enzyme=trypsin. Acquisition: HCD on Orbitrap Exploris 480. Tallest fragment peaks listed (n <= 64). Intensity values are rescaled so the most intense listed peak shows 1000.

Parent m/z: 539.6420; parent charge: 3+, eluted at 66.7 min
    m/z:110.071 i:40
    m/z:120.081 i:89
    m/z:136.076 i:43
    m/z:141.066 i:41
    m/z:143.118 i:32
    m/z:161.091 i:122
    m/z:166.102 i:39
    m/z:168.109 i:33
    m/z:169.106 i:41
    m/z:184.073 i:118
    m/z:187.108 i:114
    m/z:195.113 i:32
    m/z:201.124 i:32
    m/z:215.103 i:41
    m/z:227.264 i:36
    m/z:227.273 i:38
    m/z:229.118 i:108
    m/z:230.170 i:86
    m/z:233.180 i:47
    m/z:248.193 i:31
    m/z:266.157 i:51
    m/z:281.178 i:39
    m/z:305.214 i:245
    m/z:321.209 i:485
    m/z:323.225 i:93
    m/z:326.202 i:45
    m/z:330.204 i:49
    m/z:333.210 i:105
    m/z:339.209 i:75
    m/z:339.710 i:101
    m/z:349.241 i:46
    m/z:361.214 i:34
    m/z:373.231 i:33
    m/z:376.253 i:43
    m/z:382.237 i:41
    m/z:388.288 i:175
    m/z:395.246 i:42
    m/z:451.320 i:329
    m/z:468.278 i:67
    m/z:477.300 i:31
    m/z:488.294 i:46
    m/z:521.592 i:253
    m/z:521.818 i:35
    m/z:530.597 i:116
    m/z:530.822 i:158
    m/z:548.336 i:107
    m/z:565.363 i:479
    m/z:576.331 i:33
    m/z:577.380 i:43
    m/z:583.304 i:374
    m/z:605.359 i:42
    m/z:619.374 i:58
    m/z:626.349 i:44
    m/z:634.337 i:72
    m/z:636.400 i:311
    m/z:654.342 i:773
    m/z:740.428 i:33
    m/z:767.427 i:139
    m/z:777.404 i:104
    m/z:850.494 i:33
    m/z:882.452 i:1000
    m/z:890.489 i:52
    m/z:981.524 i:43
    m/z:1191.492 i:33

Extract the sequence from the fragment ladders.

For precursor m/z 539.6420 and charge 3+: neutral mass 1615.904 Da.

From a start of water plus a proton (19.018), the y ions read from the C-terminal end:
y1 451.320: +432.302 = K(+304.21)
y2 565.363: +114.043 = N
y3 636.400: +71.037 = A
y5 850.494: +214.094 = possibly D + V (order not shown)
Last y ion to MH+: 766.42 = residues left unassigned

b-ion series, N-terminus onward, starting at 1.007 (a proton):
b1 468.278: +467.271 = Y with the terminal +304.21
b2 583.304: +115.026 = D
b3 654.342: +71.038 = A
b4 767.427: +113.085 = L/I
b5 882.452: +115.025 = D
b6 981.524: +99.072 = V
Going from the last b ion to the whole peptide (MH+ minus water): 617.38 = residues left unassigned

The peptide matched here is (tmtpro)-YDALDVANK(tmtpro); its mass is calculated as 1615.907 Da. Note that the steps do not separate L from I.

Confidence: high
Peak assignments: 136.076 (imm(Y)); 187.108 (int(DV-CO)); 201.124 (int(LD-CO)); 215.103 (int(DV)); 229.118 (int(LD)); 305.214 (intact tag); 451.320 (y1); 468.278 (b1); 548.336 (y2-NH3); 565.363 (y2); 583.304 (b2); 619.374 (y3-NH3); 626.349 (a3); 636.400 (y3); 654.342 (b3); 767.427 (b4); 850.494 (y5); 882.452 (b5); 981.524 (b6)